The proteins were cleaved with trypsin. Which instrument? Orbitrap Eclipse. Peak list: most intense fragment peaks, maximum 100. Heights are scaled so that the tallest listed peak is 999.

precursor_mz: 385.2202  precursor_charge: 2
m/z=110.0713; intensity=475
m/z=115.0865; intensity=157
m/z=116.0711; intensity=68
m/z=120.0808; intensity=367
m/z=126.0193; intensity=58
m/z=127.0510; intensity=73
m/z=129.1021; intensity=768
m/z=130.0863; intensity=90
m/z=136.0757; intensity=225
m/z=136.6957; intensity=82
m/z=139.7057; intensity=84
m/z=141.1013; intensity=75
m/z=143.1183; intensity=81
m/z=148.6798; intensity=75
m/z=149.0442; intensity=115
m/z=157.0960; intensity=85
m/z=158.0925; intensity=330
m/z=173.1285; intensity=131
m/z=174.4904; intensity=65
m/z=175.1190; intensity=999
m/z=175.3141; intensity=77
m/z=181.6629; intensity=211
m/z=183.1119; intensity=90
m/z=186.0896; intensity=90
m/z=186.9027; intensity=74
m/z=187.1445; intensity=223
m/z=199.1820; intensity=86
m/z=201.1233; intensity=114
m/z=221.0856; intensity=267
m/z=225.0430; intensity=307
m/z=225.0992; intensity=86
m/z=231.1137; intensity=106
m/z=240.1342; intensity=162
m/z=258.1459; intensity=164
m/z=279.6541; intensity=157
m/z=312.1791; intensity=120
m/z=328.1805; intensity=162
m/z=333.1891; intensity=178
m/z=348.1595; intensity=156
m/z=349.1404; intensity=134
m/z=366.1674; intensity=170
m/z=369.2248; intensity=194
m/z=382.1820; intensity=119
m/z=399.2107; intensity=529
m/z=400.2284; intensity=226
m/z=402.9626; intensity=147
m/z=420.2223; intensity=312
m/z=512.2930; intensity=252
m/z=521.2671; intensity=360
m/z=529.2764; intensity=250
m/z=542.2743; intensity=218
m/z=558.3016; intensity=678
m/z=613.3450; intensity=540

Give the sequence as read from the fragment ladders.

The precursor has m/z 385.2202 and charge 2+, which gives a neutral mass of 768.426 Da.

Start at 19.018 (water plus a proton) and follow the y series from the C-terminus:
y1 175.1190: +156.1012 = R
y2 312.1791: +137.0601 = H
y3 399.2107: +87.0316 = S
y4 512.2930: +113.0823 = L/I
y5 613.3450: +101.0520 = T
Subtracting the last y ion from MH+: 156.09 = tentatively R, or G + V, order unknown

Starting from a proton (1.007), the b series reads from the N-terminus:
b ion 157.0960: +156.0887 = tentatively R, or G + V, order unknown
b ion 258.1459: +101.0499 = T

Together the steps give {156.0887}TLSHR, with each open stretch written as its mass. L is written for L/I.

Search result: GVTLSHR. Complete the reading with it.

GV weighs 156.090, for the gap of 156.0887.
The whole peptide comes to 768.424 Da, against 768.426 measured.

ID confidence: very high
Annotated peaks:
mz,ion
175.12,y1
129.10,a2
613.35,y5
399.21,y3
110.07,immonium H
158.09,y1-17
512.29,y4
258.15,b3
240.13,b3-18
312.18,y2
382.18,y3-17
157.10,b2